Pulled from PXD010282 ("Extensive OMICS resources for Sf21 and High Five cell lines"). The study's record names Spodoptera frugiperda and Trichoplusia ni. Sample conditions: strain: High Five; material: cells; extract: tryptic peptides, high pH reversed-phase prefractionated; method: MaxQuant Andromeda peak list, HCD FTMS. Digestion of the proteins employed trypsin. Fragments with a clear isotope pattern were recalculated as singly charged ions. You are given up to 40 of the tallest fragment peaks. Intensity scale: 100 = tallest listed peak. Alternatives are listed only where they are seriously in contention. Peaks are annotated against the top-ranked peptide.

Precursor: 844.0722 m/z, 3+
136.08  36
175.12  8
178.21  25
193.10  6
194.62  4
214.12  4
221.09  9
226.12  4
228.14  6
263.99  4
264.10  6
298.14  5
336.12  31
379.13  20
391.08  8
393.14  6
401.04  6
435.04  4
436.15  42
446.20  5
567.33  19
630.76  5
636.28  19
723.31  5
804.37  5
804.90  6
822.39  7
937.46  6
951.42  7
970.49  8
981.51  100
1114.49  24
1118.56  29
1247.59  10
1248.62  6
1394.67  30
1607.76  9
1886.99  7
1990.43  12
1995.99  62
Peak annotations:
m/z 136.08: imm(Y)
m/z 175.12: y1
m/z 214.12: int NV
m/z 228.14: int LN
m/z 264.10: b2
m/z 336.12: int YDG
m/z 379.13: b3
m/z 436.15: b4
m/z 567.33: y5
m/z 981.51: y9
m/z 1118.56: y10
m/z 1247.59: y11
m/z 1394.67: y12
m/z 1607.76: y14
m/z 1995.99: y18
Best hit: [Carbamyl]-GYDGVGAFLNVFEHPSETPPPTR
Conf.: leaning
Observed mass: 2529.195 Da